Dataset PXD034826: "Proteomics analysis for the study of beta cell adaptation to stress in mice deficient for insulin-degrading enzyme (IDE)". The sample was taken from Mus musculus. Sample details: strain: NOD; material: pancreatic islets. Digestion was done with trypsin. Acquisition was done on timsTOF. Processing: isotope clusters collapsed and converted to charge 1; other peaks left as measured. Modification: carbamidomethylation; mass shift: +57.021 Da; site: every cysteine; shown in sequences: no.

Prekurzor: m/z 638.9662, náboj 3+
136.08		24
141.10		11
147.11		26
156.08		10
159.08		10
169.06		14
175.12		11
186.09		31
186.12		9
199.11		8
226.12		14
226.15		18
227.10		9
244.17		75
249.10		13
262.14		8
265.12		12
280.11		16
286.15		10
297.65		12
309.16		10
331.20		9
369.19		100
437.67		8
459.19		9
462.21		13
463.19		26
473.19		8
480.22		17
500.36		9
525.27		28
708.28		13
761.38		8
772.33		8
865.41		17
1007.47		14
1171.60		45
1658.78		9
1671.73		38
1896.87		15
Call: SLYCPDSPSIHPTSEPK
Certainty: 50%
Not ruled out: anything else 50%
Identified fragments: y1 (147.11) | y2 (244.17) | b15 (1671.73) | y2-H2O (226.15) | immonium Y (136.08)